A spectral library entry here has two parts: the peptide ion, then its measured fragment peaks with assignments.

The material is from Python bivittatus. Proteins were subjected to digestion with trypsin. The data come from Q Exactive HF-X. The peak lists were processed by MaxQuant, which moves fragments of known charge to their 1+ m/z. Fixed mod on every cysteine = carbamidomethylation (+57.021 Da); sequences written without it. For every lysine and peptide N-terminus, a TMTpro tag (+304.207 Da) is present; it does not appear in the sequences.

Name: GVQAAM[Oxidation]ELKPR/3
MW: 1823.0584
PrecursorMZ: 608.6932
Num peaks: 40
110.072 47
136.076 11
175.119 36 y_1
209.140 21
230.170 24
233.180 14
237.135 14
255.145 8 y_2-NH3
272.172 21 y_2
305.214 27 intact tag
323.225 24
362.237 10 b_1
388.289 16
451.320 21
461.305 15 b_2
500.284 8
515.351 8
589.364 15 b_3
615.310 19
660.400 13 b_4
679.308 11
702.449 14
731.435 10 b_5
817.558 13 y_4
1029.637 10 y_6-CH4SO
1056.580 30
1062.601 47
1100.675 8 y_7-CH4SO
1171.712 11 y_8-CH4SO
1300.772 11
1438.801 9
1439.796 27
1446.823 15
1599.934 100
1604.951 39
1663.930 15
1667.937 14
1675.034 16
1761.071 69
1825.064 58
Probability correct: 0.99

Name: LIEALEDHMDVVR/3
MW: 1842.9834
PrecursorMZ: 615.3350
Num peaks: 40
110.072 52 imm H
120.081 6
157.133 6
158.092 5 y_1-NH3
175.119 35 y_1
225.098 5 internal DH-CO
243.134 6 internal IE
253.093 10 internal DH
257.161 6 y_2-NH3
274.187 7 y_2
305.214 7 intact tag
373.256 43 y_3
390.303 10 a_1
418.298 53 b_1
436.208 5 y_7²⁺
488.282 28 y_4
489.335 8
531.382 43 b_2
602.419 7
619.323 59 y_5
660.425 90 b_3
731.461 84 b_4
756.381 100 y_6
836.371 6
844.546 18 b_5
871.408 38 y_7
982.440 16 y_8-H2O
1000.451 47 y_8
1088.615 27 b_7
1113.535 26 y_9
1184.572 28 y_10
1197.679 6 a_8
1225.674 9 b_8
1296.604 8
1314.616 25
1427.701 18
1471.740 25 b_10
1688.874 6
1826.980 9
1844.991 33
Probability correct: 0.99

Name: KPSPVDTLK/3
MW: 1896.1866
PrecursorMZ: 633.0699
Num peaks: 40
110.072 13
230.170 21
233.180 8
305.214 15 intact tag
323.225 14
388.288 12
451.320 35 y_1
564.404 11 y_2
576.381 5
577.382 13
581.396 7
582.397 16
601.355 14
665.452 26 y_3
709.521 17 a_1
737.517 50 b_1
780.479 17 y_4
893.607 6 a_3
921.601 16 b_3
976.600 22 y_6
1005.567 12
1040.564 6
1072.612 9
1077.631 8
1089.729 7 a_5
1117.723 8 b_5
1160.685 47 y_8
1232.749 29 b_6
1333.798 7 b_7
1446.881 6 b_8
1576.919 16
1582.948 9
1584.952 7
1585.954 17
1588.959 9
1592.986 6
1668.027 8
1723.051 9
1736.056 41
1741.072 100
Probability correct: 0.99

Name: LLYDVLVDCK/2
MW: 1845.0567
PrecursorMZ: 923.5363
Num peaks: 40
110.072 2
136.076 2 imm Y
159.092 2
169.097 2
230.170 4
305.214 3 intact tag
323.225 2
418.299 8 b_1
451.320 10 y_1
457.209 2
522.357 3
531.383 4 b_2
548.373 2
611.350 6 y_2
614.384 6
621.425 3
694.446 3 b_3
726.377 5 y_3
734.510 2
800.463 2
809.473 7 b_4
825.447 4 y_4
901.512 2
908.542 4 b_5
938.530 3 y_5
975.654 2
1021.626 4 b_6
1037.598 4 y_6
1120.694 3 b_7
1152.624 3 y_7
1235.720 4 b_8
1315.687 4 y_8
1428.771 4 y_9
1684.927 13
1689.946 15
1828.053 2
1846.064 100 p
2051.196 3
2221.202 3
2676.402 2
Probability correct: 0.99